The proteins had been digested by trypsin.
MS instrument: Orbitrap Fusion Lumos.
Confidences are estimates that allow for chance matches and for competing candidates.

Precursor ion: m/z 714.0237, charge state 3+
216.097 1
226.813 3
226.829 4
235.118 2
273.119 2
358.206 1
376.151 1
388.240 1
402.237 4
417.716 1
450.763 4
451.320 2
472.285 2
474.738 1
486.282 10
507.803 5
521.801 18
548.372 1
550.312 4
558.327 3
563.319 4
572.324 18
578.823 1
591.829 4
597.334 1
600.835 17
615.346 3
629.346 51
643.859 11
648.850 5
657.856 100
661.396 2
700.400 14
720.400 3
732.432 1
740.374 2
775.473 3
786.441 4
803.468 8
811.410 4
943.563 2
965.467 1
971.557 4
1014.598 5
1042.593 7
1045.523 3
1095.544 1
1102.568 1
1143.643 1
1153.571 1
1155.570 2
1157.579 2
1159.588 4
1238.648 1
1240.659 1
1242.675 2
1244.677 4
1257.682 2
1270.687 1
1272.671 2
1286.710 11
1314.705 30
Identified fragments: 740.374 y6+ | 811.410 y7+ +A | 474.738 y8++ +H | 1045.523 y9+ +P | 720.400 b4+ | 1095.544 b7+ +PYD
Best candidate: [TMTpro]-TWGAPYDPHAFLSSMR, very likely
Modified residues: a TMTpro tag on the N-terminus | Theoretical neutral mass: 2139.0532 Da | Share of listed intensity explained: 4% | Bond coverage: 5 of 15 | Precursor neutral mass: 2139.049 Da